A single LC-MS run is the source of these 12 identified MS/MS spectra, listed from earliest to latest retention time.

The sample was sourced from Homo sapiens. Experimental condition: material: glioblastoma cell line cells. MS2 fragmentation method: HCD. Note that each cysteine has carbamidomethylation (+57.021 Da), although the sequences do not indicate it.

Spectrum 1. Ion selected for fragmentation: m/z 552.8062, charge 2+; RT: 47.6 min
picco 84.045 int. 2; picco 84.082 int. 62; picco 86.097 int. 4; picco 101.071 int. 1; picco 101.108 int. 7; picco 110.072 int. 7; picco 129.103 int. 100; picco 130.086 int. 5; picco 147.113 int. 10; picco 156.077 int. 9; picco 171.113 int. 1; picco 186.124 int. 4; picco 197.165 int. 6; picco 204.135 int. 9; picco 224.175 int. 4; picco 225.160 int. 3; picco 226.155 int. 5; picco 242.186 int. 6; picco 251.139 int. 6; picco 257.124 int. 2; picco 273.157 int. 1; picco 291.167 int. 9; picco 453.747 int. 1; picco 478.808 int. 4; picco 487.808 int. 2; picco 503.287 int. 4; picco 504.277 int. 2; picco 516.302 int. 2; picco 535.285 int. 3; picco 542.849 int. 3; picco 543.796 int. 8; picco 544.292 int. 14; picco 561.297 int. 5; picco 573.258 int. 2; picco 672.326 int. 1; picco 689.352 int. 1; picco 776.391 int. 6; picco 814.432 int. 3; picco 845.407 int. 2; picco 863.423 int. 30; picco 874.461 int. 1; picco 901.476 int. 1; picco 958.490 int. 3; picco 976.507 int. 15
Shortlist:
1. KLSSQGNVSGK | 0.99
PTMs: none
Precursor neutral mass: 1103.598 Da
Fragment assignments: 129.10: y1-H2O, 84.08: K-NH3 immonium, 863.42: y9, 976.51: y10, 544.29: precursor-NH3^2, 147.11: y1, 291.17: y3, 204.14: y2, 543.80: precursor-H2O^2, 101.11: a1, 776.39: y8, 242.19: b2, 561.30: y6, 130.09: y1-NH3, 224.18: b2-H2O, 86.10: L/I immonium, 186.12: y2-H2O, 958.49: b10, 225.16: b2-NH3, 845.41: y9-H2O, 84.05: Q-NH3 immonium, 504.28: y5, 901.48: b9, 273.16: y3-H2O, 672.33: y7-NH3, 689.35: y7, 101.07: Q immonium

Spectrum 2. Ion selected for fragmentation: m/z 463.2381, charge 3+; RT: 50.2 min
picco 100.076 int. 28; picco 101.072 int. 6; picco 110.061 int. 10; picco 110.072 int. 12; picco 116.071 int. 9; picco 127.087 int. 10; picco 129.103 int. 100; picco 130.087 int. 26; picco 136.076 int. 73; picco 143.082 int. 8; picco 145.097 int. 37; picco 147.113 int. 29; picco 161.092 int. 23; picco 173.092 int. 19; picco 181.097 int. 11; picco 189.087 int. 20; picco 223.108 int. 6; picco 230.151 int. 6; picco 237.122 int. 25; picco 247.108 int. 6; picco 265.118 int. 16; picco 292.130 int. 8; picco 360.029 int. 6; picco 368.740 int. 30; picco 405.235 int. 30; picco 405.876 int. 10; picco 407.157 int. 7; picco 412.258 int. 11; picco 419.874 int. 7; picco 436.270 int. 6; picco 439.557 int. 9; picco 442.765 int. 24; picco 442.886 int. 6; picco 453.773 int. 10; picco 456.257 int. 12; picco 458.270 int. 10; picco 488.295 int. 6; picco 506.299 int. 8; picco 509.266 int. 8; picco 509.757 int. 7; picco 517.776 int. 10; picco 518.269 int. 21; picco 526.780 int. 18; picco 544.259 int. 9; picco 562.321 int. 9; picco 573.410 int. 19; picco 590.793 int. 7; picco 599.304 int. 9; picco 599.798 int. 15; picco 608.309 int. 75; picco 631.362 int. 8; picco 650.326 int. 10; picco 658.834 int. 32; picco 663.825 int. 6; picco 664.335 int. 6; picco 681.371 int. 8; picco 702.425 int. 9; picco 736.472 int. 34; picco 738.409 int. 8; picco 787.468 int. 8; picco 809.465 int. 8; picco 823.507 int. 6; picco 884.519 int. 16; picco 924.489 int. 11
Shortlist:
1. ATYQDKRYTNK | 0.99
PTMs: none
Precursor neutral mass: 1386.692 Da
Fragment assignments: 129.10: y1-H2O, 608.31: y9^2, 136.08: Y immonium, 145.10: a2, 658.83: y10^2, 405.24: y6^2, 147.11: y1, 130.09: y1-NH3, 237.12: internal TY-CO, 518.27: y8-NH3^2, 173.09: b2, 526.78: y8^2, 265.12: internal TY, 599.80: y9-NH3^2, 924.49: y7, 517.78: y8-H2O^2, 650.33: y10-NH3^2, 405.88: y9^3, 439.56: y10^3, 599.30: y9-H2O^2, 809.47: y6, 292.13: internal YQ, 681.37: y5, 407.16: internal YQD, 664.34: y5-NH3, 101.07: Q immonium, 247.11: internal TY-H2O
Probable co-eluting peptide: KTYIPPKGETKK/3 at m/z 463.94, with 230.15: b2, 506.30: b4, 562.32: y5, 787.47: y7, 884.52: y8

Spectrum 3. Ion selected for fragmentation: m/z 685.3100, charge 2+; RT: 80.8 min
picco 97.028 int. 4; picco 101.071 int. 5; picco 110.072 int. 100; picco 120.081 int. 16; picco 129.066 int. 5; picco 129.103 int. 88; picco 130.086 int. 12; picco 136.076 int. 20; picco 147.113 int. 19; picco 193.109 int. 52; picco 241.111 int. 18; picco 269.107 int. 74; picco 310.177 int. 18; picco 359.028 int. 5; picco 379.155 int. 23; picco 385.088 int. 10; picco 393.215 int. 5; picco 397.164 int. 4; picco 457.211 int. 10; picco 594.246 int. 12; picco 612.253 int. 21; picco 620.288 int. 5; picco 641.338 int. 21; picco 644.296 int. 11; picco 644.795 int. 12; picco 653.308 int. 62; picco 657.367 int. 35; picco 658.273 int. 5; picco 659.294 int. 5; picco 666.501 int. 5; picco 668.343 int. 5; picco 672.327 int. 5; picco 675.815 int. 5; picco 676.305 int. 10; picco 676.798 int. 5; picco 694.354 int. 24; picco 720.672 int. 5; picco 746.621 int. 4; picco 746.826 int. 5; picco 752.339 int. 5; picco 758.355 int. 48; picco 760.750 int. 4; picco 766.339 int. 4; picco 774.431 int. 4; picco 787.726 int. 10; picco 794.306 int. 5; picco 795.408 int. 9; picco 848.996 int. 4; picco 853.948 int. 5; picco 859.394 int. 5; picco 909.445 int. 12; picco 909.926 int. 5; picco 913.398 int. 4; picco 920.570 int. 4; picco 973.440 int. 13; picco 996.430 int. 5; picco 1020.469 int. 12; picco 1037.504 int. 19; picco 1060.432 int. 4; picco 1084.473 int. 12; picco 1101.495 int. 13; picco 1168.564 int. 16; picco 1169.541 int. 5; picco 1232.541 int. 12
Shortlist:
1. HMQNTPGFM(ox)YK | 0.99
PTMs: oxidation on M9
Precursor neutral mass: 1368.605 Da
Fragment assignments: 110.07: H immonium, 129.10: y1-H2O, 269.11: b2, 653.31: precursor-CH4SO^2, 758.36: y6, 694.35: y6-CH4SO, 379.16: b3-H2O, 612.25: b5, 136.08: Y immonium, 1037.50: y9-CH4SO, 147.11: y1, 241.11: a2, 310.18: y2, 120.08: F immonium, 1101.50: y9, 973.44: y8, 909.45: y8-CH4SO, 130.09: y1-NH3, 1232.54: y10, 1084.47: y9-NH3, 594.25: b5-H2O, 676.31: precursor-H2O^2, 457.21: y3, 795.41: y7-CH4SO, 393.22: y3-CH4SO, 676.80: precursor-NH3^2, 101.07: Q immonium, 859.39: y7, 996.43: b9-CH4SO, 766.34: b7, 913.40: b8, 1060.43: b9, 397.16: b3

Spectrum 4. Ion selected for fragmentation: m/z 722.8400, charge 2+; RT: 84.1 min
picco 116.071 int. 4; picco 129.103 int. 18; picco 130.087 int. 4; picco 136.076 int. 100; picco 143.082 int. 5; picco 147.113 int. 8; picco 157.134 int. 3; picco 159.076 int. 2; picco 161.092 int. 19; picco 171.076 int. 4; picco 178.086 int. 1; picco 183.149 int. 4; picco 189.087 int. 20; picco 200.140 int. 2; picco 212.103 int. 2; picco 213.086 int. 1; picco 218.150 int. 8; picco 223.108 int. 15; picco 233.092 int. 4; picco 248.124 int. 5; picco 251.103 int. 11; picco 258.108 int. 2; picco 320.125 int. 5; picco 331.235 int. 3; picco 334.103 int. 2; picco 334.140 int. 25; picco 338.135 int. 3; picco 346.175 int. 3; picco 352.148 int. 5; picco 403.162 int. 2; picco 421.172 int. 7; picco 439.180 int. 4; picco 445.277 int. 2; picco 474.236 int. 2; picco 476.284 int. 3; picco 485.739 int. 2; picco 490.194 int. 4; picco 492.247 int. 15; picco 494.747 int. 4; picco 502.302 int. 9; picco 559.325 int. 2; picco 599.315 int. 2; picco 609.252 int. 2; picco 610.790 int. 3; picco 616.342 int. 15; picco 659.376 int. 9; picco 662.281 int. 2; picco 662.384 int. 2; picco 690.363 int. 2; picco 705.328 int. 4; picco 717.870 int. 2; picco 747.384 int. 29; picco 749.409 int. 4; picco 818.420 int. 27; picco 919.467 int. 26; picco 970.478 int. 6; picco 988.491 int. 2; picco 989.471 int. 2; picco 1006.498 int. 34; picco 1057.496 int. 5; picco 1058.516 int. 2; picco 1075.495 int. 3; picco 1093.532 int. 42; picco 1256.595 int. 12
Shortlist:
1. TSYSSTAMNGNLAK | 0.99
PTMs: none
Precursor neutral mass: 1443.665 Da
Fragment assignments: 136.08: Y immonium, 1093.53: y11, 1006.50: y10, 747.38: y7, 818.42: y8, 919.47: y9, 334.14: b3-H2O, 189.09: b2, 161.09: a2, 129.10: y1-H2O, 223.11: internal SY-CO, 616.34: y6, 1256.60: y12, 251.10: internal SY, 502.30: y5, 218.15: y2, 147.11: y1, 421.17: b4-H2O, 320.13: internal SYS-H2O, 352.15: b3, 233.09: internal SY-H2O, 439.18: b4, 171.08: b2-H2O, 130.09: y1-NH3, 494.75: y10-H2O^2, 331.24: y3, 338.14: internal SYS, 599.32: y6-NH3, 988.49: y10-H2O, 609.25: b6-H2O, 200.14: y2-H2O, 989.47: y10-NH3, 445.28: y4

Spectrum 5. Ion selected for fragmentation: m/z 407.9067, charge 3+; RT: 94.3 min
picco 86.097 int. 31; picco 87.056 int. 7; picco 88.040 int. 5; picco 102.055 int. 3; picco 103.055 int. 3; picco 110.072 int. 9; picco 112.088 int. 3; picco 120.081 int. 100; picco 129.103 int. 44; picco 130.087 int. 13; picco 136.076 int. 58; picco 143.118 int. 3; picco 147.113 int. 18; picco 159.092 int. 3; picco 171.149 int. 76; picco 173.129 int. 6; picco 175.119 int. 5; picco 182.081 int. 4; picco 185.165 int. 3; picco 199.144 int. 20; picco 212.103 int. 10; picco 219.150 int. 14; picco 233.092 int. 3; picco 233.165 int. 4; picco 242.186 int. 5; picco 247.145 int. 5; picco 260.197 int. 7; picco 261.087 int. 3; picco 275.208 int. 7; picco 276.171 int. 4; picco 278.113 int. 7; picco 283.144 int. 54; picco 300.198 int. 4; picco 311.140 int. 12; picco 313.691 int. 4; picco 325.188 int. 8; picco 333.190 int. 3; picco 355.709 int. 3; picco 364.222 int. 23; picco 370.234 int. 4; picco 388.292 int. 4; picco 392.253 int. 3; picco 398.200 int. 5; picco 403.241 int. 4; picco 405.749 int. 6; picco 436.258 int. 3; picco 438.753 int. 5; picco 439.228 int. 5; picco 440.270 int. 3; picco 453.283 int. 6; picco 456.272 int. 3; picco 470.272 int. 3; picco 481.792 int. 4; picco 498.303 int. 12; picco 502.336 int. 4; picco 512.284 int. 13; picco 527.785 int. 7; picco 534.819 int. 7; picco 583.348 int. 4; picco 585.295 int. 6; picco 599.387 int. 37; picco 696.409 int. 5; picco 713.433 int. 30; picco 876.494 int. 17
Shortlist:
1. VVFYNPNLKK | 0.99
PTMs: none
Precursor neutral mass: 1220.698 Da
Fragment assignments: 120.08: F immonium, 171.15: a2, 136.08: Y immonium, 283.14: internal FY-CO, 129.10: y1-H2O, 599.39: y5, 86.10: L/I immonium, 713.43: y6, 199.14: b2, 147.11: y1, 876.49: y7, 219.15: internal VF-CO, 130.09: y1-NH3, 512.28: y8^2, 311.14: internal FY, 212.10: internal NP, 325.19: internal PNL, 278.11: internal YN, 275.21: y2, 87.06: N immonium, 453.28: internal PNLK, 242.19: internal LK, 696.41: y6-NH3, 247.15: internal VF, 438.75: y7^2, 439.23: internal NPNL, 300.20: y5^2, 388.29: y3, 502.34: y4

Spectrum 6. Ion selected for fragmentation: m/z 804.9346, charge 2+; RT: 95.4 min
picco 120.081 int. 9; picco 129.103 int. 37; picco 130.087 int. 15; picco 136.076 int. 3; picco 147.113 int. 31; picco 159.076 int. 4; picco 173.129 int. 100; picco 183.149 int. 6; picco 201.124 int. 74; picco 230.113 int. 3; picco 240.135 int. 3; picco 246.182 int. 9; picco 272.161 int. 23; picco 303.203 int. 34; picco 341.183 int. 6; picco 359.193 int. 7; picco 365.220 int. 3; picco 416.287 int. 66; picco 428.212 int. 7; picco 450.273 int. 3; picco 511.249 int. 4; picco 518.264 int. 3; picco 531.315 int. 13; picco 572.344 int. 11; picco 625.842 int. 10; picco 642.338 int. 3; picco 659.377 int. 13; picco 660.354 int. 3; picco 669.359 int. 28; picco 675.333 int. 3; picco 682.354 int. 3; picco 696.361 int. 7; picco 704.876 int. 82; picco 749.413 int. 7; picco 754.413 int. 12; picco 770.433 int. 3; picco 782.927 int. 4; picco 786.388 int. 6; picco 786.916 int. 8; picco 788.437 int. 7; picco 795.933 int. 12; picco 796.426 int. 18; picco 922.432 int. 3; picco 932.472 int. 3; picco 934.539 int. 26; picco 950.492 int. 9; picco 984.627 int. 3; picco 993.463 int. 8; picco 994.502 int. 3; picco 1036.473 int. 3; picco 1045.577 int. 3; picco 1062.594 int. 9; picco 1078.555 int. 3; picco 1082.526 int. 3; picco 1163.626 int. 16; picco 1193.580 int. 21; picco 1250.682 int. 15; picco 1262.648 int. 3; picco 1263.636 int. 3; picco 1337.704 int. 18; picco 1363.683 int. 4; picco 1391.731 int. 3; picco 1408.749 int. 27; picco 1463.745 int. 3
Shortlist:
1. TVASSTQKFQDLGVK | 0.99
PTMs: none
Precursor neutral mass: 1607.855 Da
Fragment assignments: 173.13: a2, 704.88: y13^2, 201.12: b2, 416.29: y4, 129.10: y1-H2O, 303.20: y3, 147.11: y1, 669.36: y12^2, 1408.75: y13, 934.54: y8, 272.16: b3, 1193.58: b11, 796.43: precursor-NH3^2, 1337.70: y12, 1250.68: y11, 130.09: y1-NH3, 531.32: y5, 659.38: y6, 754.41: y14^2, 795.93: precursor-H2O^2, 625.84: y11^2, 950.49: b9, 246.18: y2, 120.08: F immonium, 1062.59: y9, 788.44: y7-H2O, 696.36: y13-NH3^2, 359.19: b4, 428.21: b5-H2O, 341.18: b4-H2O, 159.08: internal AS, 1363.68: b13, 1078.56: b10, 660.35: y12-H2O^2, 1391.73: y13-NH3, 675.33: b7, 230.11: internal TQ, 682.35: b13^2, 1045.58: y9-NH3

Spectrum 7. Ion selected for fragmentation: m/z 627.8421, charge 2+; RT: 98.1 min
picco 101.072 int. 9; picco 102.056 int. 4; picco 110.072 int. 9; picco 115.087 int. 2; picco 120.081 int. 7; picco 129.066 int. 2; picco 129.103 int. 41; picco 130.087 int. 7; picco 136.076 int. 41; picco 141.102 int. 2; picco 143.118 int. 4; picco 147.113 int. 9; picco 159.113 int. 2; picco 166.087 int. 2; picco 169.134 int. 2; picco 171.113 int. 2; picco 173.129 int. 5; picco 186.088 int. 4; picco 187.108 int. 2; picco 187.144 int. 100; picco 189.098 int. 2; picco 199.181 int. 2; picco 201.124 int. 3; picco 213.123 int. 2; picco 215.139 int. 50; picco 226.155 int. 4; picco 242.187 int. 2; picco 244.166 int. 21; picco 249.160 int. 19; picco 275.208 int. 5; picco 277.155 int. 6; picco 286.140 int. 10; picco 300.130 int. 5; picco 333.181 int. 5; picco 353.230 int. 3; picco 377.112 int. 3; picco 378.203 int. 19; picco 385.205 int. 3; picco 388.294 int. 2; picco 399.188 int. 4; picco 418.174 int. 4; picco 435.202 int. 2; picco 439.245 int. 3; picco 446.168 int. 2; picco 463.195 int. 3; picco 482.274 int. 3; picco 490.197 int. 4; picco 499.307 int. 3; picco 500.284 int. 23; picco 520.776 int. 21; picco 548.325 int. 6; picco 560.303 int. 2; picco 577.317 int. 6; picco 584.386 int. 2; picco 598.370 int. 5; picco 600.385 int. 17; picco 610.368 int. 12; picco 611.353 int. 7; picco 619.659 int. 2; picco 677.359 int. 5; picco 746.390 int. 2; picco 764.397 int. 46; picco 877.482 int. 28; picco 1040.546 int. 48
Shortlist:
1. TLYISECLKK | 0.99
PTMs: only the fixed ones
Precursor neutral mass: 1253.670 Da
Fragment assignments: 187.14: a2, 215.14: b2, 1040.55: y8, 764.40: y6, 129.10: y1-H2O, 136.08: Y immonium, 877.48: y7, 520.78: y8^2, 249.16: internal LY-CO, 378.20: b3, 147.11: y1, 130.09: y1-NH3, 577.32: y9^2, 277.16: internal LY, 548.33: y4, 173.13: internal IS-CO, 677.36: y5, 275.21: y2, 490.20: internal ISEC, 102.06: E immonium, 377.11: internal SEC, 439.25: y7^2, 201.12: internal IS, 242.19: internal LK, 746.39: y6-H2O, 388.29: y3, 560.30: b5-H2O

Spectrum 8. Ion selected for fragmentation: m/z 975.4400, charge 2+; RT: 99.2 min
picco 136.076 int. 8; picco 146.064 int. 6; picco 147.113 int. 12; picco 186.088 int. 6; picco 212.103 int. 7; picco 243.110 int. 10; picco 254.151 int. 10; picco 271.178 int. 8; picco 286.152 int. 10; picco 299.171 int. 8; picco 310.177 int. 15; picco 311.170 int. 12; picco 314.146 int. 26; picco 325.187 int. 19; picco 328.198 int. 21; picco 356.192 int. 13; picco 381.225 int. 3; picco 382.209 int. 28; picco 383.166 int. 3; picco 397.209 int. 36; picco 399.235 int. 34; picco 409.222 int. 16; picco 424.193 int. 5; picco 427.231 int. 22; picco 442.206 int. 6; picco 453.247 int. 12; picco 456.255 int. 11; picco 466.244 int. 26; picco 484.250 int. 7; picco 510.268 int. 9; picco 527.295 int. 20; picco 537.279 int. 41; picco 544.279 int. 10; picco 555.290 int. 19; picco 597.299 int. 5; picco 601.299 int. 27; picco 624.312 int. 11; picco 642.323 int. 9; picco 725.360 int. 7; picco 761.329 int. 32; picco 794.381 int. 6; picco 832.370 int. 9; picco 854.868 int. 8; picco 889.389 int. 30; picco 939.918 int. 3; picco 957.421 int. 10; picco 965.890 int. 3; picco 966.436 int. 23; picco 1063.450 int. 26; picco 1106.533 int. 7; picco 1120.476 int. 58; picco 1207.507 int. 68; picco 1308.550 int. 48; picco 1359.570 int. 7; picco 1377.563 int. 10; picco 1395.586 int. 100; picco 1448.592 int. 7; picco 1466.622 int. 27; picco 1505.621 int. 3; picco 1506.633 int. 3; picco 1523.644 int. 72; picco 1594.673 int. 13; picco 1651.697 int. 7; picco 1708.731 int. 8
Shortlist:
1. AGLGGAGASTSGSSGACGFSYK | 0.99
PTMs: only the fixed ones
Precursor neutral mass: 1948.865 Da
Fragment assignments: 1395.59: y14, 1523.64: y16, 1207.51: y12, 1120.48: y11, 1308.55: y13, 537.28: b8-H2O, 397.21: y3, 399.24: a6, 761.33: y6, 889.39: y8, 1466.62: y15, 601.30: y5, 1063.45: y10, 466.24: b7-H2O, 966.44: precursor-H2O^2, 427.23: b6, 328.20: a5, 527.30: a8, 555.29: b8, 409.22: b6-H2O, 310.18: y2, 356.19: b5, 1594.67: y17, 147.11: y1, 624.31: b9-H2O, 456.26: a7, 243.11: internal GGAG, 544.28: y4, 1377.56: y14-H2O, 832.37: y7, 642.32: b9, 1708.73: y19, 136.08: Y immonium, 271.18: a4, 854.87: y19^2, 299.17: b4, 484.25: b7, 1651.70: y18, 725.36: b10-H2O, 186.09: internal GGA, 1506.63: y16-H2O M+1, 1505.62: y16-H2O, 939.92: y21^2

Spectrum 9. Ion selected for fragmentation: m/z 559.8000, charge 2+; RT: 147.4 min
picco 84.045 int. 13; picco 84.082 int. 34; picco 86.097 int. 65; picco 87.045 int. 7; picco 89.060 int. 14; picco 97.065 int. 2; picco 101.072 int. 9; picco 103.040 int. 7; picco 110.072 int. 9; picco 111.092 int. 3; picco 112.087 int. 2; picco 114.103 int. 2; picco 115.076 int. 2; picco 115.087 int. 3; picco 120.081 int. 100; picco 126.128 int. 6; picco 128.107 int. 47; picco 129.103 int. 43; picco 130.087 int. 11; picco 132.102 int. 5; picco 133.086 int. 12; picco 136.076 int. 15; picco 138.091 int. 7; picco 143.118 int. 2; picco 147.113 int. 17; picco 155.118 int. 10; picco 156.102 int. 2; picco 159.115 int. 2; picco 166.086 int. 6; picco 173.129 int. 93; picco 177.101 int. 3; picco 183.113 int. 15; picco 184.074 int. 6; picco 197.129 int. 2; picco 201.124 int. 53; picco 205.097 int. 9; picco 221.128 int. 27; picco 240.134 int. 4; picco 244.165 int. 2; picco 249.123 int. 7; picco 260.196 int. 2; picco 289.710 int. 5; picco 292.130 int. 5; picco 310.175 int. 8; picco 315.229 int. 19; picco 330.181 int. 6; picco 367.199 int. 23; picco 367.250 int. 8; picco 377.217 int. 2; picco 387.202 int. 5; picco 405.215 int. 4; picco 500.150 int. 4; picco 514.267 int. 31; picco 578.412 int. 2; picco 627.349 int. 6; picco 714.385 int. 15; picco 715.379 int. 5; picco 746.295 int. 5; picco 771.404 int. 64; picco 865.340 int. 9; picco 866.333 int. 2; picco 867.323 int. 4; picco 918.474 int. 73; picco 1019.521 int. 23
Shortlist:
1. VTFGSIFGYK | 0.99
PTMs: none
Precursor neutral mass: 1117.585 Da
Fragment assignments: 120.08: F immonium, 173.13: a2, 918.47: y8, 86.10: L/I immonium, 771.40: y7, 201.12: b2, 129.10: y1-H2O, 84.08: K-NH3 immonium, 514.27: y4, 221.13: internal TF-CO, 367.20: y3, 1019.52: y9, 147.11: y1, 136.08: Y immonium, 714.39: y6, 183.11: b2-H2O, 130.09: y1-NH3, 205.10: internal FG, 310.18: y2, 249.12: internal TF, 330.18: b3-H2O, 627.35: y5, 292.13: internal FGS, 387.20: b4-H2O, 405.22: b4, 177.10: internal FG-CO, 377.22: a4

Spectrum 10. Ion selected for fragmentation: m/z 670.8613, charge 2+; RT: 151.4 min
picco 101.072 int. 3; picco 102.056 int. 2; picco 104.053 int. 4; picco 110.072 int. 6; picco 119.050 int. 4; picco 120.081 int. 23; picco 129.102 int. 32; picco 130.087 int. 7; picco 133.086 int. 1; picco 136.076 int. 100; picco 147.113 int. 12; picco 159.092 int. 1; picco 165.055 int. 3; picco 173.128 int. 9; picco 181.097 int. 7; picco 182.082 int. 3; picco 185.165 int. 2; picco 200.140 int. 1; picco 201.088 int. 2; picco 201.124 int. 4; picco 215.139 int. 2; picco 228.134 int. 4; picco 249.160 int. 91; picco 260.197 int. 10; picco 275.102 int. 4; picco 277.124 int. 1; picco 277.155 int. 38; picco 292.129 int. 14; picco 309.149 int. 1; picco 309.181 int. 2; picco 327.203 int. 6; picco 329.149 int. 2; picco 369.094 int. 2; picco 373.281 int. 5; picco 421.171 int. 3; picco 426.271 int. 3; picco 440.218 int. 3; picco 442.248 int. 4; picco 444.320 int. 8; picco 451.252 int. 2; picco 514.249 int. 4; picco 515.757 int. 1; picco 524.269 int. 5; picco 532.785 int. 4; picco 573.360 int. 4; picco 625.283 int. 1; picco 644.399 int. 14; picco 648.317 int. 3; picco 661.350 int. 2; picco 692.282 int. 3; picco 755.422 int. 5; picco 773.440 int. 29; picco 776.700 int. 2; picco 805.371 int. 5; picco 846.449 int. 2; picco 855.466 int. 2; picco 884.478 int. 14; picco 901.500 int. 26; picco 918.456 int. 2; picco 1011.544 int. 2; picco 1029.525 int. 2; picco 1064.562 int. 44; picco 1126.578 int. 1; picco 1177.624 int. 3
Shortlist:
1. YLYQEAEALLK | 0.99
PTMs: none
Precursor neutral mass: 1339.708 Da
Fragment assignments: 136.08: Y immonium, 249.16: a2, 1064.56: y9, 277.16: b2, 129.10: y1-H2O, 773.44: y7, 901.50: y8, 292.13: internal YQ, 884.48: y8-NH3, 644.40: y6, 147.11: y1, 260.20: y2, 444.32: y4, 130.09: y1-NH3, 524.27: y9-NH3^2, 373.28: y3, 573.36: y5, 442.25: y8-H2O^2, 532.79: y9^2, 440.22: b3, 101.07: Q immonium, 421.17: internal YQE, 102.06: E immonium, 201.09: internal EA, 451.25: y8^2

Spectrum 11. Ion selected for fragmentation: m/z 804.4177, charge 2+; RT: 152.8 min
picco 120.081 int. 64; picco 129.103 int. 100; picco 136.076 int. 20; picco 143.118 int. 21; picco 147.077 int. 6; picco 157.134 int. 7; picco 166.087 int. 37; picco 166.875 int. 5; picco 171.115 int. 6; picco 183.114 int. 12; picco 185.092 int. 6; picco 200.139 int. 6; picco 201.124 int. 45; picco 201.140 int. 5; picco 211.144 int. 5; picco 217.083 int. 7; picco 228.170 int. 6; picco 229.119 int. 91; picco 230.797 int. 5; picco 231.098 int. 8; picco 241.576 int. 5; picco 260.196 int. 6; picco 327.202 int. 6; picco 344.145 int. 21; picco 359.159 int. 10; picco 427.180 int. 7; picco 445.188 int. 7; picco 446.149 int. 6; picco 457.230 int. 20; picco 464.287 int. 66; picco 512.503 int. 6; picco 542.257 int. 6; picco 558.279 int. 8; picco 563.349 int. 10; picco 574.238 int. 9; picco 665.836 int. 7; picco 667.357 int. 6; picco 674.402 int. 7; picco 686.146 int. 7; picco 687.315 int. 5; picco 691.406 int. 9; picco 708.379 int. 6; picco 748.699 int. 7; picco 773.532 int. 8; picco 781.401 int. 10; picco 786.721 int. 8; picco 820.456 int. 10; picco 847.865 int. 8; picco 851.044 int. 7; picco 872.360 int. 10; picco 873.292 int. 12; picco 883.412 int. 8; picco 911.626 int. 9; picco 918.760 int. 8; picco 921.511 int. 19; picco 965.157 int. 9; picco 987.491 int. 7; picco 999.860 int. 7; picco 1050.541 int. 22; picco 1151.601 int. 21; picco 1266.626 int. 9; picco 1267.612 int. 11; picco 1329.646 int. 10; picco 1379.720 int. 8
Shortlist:
1. IDLDTETEQVKGLF | 0.99
PTMs: none
Precursor neutral mass: 1606.821 Da
Fragment assignments: 229.12: b2, 464.29: y4, 120.08: F immonium, 201.12: a2, 166.09: y1, 1050.54: y9, 143.12: internal GL-CO, 1151.60: y10, 344.15: internal DLD, 457.23: b4, 921.51: y8, 359.16: internal TEQ, 563.35: y5, 1329.65: b12, 820.46: y7, 691.41: y6, 1266.63: y11, 1379.72: y12, 231.10: internal TE, 558.28: b5, 217.08: internal DT, 228.17: internal VK, 171.12: internal GL, 687.32: b6

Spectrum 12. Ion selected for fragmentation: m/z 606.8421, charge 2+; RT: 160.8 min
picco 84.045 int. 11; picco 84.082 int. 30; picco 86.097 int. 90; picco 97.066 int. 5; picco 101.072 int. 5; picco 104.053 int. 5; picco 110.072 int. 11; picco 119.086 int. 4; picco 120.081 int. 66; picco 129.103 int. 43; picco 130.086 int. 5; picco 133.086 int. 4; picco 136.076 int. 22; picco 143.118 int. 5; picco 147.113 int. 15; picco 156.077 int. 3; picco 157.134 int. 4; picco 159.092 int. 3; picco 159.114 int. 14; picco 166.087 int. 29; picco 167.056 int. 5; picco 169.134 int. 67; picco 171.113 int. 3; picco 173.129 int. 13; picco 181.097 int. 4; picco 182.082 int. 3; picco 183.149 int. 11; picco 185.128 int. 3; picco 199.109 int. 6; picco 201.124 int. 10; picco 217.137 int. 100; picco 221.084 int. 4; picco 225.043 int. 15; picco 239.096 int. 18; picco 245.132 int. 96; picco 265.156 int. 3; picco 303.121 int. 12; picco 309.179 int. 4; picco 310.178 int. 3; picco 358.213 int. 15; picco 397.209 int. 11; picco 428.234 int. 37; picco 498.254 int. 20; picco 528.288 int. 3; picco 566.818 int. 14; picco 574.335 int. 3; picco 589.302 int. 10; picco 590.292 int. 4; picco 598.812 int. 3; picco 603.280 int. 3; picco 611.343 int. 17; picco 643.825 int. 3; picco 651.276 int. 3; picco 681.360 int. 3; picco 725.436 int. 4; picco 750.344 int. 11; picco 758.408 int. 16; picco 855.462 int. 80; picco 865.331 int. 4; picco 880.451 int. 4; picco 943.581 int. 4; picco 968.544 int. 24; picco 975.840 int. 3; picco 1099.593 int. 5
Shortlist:
1. LMLPFITSYK | 0.99
PTMs: none
Precursor neutral mass: 1211.670 Da
Fragment assignments: 217.14: a2, 245.13: b2, 86.10: L/I immonium, 855.46: y7, 120.08: F immonium, 129.10: y1-H2O, 428.23: y7^2, 84.08: K-NH3 immonium, 968.54: y8, 136.08: Y immonium, 498.25: y4, 611.34: y5, 758.41: y6, 147.11: y1, 358.21: b3, 397.21: y3, 130.09: y1-NH3, 104.05: M immonium, 1099.59: y9, 310.18: y2